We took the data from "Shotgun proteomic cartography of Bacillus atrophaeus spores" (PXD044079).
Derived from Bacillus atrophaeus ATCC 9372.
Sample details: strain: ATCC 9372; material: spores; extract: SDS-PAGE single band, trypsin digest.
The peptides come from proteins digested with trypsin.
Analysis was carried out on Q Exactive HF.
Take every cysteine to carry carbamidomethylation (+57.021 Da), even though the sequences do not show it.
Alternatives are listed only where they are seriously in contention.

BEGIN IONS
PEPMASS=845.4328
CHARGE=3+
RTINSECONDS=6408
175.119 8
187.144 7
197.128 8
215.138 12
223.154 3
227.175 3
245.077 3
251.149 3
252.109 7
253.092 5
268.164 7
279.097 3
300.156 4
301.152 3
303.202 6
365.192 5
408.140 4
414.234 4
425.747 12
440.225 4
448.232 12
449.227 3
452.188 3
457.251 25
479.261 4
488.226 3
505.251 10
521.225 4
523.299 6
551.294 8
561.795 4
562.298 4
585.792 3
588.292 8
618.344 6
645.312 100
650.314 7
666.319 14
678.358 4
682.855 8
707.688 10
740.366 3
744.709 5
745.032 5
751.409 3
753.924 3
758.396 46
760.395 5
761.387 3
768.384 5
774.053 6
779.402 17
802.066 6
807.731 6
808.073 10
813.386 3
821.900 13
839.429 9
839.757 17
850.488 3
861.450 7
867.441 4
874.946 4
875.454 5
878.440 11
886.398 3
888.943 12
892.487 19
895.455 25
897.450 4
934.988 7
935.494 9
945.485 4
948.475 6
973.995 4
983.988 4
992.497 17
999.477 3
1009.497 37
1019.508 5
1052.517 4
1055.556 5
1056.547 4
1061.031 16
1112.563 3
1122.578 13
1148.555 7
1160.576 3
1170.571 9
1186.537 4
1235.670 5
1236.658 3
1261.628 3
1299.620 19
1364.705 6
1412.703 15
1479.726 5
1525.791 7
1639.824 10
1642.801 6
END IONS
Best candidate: ITAQHDLIYDELINHIGMPNAR (prob. 0.99)
Modified residues: none | Formula: C111H176N32O34S | Monoisotopic mass: 2533.2747 Da | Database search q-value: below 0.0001 | Residues whose order the peaks leave open: A3-Q4, P19-A21
Peaks accounted for:
175.119 → y1
187.144 → a2
197.128 → b2-H2O
215.138 → b2
223.154 → int HI-CO
227.175 → int LI
245.077 → int DE
251.149 → int HI
252.109 → int NH
253.092 → int HD
268.164 → b3-H2O
279.097 → int YD
301.152 → int TAQ
365.192 → int INH
408.140 → int YDE
414.234 → b4
440.225 → y4-NH3
448.232 → y8++
452.188 → int AQHD
457.251 → y4
479.261 → int HDLI
505.251 → y9++
521.225 → int IYDE
523.299 → a5
551.294 → b5
561.795 → y10++
562.298 → y10++ M+1
585.792 → b10++
588.292 → y5
618.344 → y11++
645.312 → y6
650.314 → b11++
666.319 → b6
682.855 → y12++
740.366 → y13++
751.409 → a7
758.396 → y7
761.387 → b7-H2O
774.053 → y20+++
779.402 → b7
807.731 → y21+++
813.386 → y14-NH3++
821.900 → y14++
839.429 → p-H2O+++
839.757 → p-NH3+++
875.454 → b8-NH3
878.440 → y15++
888.943 → b15++
892.487 → b8
895.455 → y8
934.988 → y16++
935.494 → y16++ M+1
945.485 → b16++
973.995 → b17++
983.988 → y17-NH3++
992.497 → y17++
1009.497 → y9
1052.517 → y18-NH3++
1055.556 → b9
1061.031 → y18++
1122.578 → y10
1160.576 → y20++
1170.571 → b10
1235.670 → y11
1299.620 → b11
1364.705 → y12
1412.703 → b12
1479.726 → y13
1525.791 → b13
1639.824 → b14
1642.801 → y14
Further peaks fit a co-eluting peptide: ALDMLEASPVQGFDAK, charge 2, m/z 846.42; its peaks: b3 300.156, y8 861.450, y9 948.475, y10 1019.508, y11 1148.555